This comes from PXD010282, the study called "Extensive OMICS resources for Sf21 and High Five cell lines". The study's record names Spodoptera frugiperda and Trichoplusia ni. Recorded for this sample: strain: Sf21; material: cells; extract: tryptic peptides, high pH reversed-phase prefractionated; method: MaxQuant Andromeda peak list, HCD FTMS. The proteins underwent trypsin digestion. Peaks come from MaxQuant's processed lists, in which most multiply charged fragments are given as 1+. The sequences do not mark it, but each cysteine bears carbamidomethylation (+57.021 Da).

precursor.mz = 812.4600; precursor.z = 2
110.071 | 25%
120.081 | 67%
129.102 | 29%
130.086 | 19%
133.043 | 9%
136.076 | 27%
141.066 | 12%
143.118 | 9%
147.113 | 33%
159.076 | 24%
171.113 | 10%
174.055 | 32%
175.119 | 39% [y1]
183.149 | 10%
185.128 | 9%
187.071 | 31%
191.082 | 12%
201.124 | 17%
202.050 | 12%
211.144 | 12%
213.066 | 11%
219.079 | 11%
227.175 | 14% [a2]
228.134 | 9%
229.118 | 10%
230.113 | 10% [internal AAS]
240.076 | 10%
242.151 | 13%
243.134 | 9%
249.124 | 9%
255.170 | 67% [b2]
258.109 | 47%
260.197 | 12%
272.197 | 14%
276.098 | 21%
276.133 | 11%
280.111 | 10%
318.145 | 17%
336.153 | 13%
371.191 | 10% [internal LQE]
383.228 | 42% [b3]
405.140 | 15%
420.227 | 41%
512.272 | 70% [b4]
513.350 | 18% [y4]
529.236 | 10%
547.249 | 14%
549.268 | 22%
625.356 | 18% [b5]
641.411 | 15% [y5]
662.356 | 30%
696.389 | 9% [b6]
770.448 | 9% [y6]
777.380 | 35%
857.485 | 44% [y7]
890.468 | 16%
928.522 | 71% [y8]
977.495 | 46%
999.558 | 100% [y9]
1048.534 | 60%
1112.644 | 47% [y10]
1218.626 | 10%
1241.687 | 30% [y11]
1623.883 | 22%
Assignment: [Formyl]-LLQELAASEQPLKR, 0.85
Chemical formula: C71H122N20O23 | Monoisotopic mass: 1622.8992 Da | Backbone bonds with an ion: 10 of 13 | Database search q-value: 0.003 | Observed mass: 1622.905 Da